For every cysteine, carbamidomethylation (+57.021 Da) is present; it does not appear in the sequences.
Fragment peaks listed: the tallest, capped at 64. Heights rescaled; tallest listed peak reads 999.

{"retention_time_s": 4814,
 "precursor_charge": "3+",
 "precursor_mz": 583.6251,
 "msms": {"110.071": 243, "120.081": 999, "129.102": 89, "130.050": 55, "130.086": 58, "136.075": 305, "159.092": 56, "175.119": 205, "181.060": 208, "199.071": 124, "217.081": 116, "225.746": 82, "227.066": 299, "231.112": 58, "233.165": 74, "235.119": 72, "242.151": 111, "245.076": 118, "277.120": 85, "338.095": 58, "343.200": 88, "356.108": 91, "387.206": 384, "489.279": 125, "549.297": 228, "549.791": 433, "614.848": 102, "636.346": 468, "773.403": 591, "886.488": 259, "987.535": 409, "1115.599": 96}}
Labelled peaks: 175.12 y1, 489.28 y4, 636.35 y5, 773.40 y6, 387.21 y6++, 886.49 y7, 987.54 y8, 1115.60 y9, 614.85 y10++, 245.08 b2, 549.30 y9-H2O++, 549.79 y9-NH3++, 227.07 b2-H2O, 356.11 b3-H2O, 217.08 a2, 242.15 LQ internal, 277.12 EF internal, 343.20 LQT internal, 110.07 H immonium, 120.08 F immonium
Candidate: EDEFLQTLHFNSIR (99%)
PTMs: none; Calculated monoisotopic mass: 1747.8529 Da; Error: +0.3 ppm; Backbone bonds with an ion: 9 of 13; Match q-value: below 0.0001; From protein: sulfate adenylyltransferase (A0A3Q7G0X6); Species: Solanum lycopersicum; Residues the ladder does not order: E1-D2, E3-F4, N11-I13

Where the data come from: The sample is from Solanum lycopersicum. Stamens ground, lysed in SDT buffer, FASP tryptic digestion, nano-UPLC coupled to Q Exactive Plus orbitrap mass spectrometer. Conditions of this sample: strain: Micro-Tom; material: stamens from 10 mm floral buds. Enzymatic digestion was performed using trypsin.